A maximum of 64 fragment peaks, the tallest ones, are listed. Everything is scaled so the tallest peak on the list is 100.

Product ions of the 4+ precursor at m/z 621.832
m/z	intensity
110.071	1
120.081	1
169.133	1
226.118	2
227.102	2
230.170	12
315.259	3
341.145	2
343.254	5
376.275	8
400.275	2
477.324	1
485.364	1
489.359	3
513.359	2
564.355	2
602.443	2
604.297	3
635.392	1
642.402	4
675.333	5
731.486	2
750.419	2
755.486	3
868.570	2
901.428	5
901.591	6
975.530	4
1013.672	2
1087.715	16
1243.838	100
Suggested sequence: [TMT6plex]-MGGEAPELALDPVPQDASTK[TMT6plex] (confidence 90%)
Formula: C102[13C]8H180N24[15N]2O36S
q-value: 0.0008
Source protein: Apoptosis regulator BAX (BAX, Q07812)
Fragment assignments:
whole tag 230.170
y1 376.275
y2 477.324
y3 564.355
b4 604.297
y4 635.392
b5 675.333
y5 750.419
b7 901.428
y7 975.530

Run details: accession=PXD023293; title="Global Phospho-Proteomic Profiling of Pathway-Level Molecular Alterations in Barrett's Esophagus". The sample derives from Homo sapiens. Sample details: material: esophageal biopsy; multiplexed: Barrett's esophagus, paired adjacent normal and non-Barrett's control biopsies. Enzymatic digestion was performed using trypsin. Note that the instrument was Q Exactive HF-X. Where isotope peaks gave a fragment's charge, it was converted to its singly charged m/z.